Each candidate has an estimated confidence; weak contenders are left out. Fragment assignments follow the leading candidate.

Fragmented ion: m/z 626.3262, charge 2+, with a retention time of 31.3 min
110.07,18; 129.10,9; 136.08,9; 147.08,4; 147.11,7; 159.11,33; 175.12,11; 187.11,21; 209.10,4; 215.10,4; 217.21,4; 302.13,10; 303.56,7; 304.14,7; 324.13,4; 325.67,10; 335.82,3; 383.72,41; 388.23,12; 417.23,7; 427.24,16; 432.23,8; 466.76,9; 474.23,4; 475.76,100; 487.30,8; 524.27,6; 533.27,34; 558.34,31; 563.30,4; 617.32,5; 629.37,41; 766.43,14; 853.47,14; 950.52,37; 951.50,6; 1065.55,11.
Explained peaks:
110.07 immonium H
159.11 a2
175.12 y1
187.11 b2
209.10 internal-HA
215.10 internal-VD
302.13 b3
383.72 y7++
388.23 y3
427.24 y8++
466.76 y9-H2O++
475.76 y9++
487.30 y4
524.27 y10-H2O++
533.27 y10++
558.34 y5
617.32 precursor-H2O++
629.37 y6
766.43 y7
853.47 y8
950.52 y9
1065.55 y10
What it could be:
1) SVDPSHAAVVNR	0.99
Modifications: none; Elemental formula: C52H86N18O18; Explained intensity: 84%; Bonds covered: 9 of 11; Species: Bos taurus; Precursor neutral mass: 1250.638 Da; Cleavage: one end was not made by the enzyme; Order not shown by the fragments: S1-V2, V10-N11

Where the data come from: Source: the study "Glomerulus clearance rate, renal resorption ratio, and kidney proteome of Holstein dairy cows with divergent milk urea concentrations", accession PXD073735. The biological source of the sample is Bos taurus. Sample conditions: strain: German Holstein; material: kidney cortex and medulla; medium: total mixed ration, 15% crude protein. The proteins had been digested by trypsin. Which instrument? Q Exactive HF.